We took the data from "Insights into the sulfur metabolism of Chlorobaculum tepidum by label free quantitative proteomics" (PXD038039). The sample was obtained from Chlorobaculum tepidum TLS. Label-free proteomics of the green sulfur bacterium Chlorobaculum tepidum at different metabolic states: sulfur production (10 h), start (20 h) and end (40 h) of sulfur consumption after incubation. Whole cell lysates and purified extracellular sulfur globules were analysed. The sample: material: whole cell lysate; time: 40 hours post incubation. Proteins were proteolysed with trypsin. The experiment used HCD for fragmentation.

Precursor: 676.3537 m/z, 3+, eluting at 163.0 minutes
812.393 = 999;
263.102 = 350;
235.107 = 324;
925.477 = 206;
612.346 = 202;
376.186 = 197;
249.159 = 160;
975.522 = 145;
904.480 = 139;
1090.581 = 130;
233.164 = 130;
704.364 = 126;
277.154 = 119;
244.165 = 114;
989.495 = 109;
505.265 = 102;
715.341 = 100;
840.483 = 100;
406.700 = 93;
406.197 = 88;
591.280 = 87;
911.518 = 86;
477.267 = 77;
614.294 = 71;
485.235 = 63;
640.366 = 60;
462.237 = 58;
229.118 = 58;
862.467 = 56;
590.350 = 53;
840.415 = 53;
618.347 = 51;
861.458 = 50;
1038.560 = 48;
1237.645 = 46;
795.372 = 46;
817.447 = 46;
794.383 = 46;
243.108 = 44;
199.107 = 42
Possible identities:
1. LYEVLENQIIPTFYER, probability 99%
Formula: C95H143N21O28 | Backbone bonds with an ion: 9 of 15 | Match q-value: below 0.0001 | Protein's organism: Chlorobaculum tepidum | Neutral mass: 2026.039 Da
Annotation:
y6: 812.393
y7: 925.477
a2: 249.159
b2: 277.154
b8: 989.495
b4: 505.265
y5: 715.341
y6++: 406.700
b3: 406.197
a4: 477.267
y4: 614.294
internal LENQ: 485.235
internal EV: 229.118
a5: 590.350
b5: 618.347
y8: 1038.560
y6-NH3: 795.372
y6-H2O: 794.383
internal NQ: 243.108
internal PT: 199.107
Probably mixed in: DFLASLIEAM(+15.99)PK, 2+, precursor 675.85. Ions: y2 244.165, b2 263.102, b3 376.186, y4 462.237, y5 591.280, y6 704.364, y7 817.447, y8 904.480, y9 975.522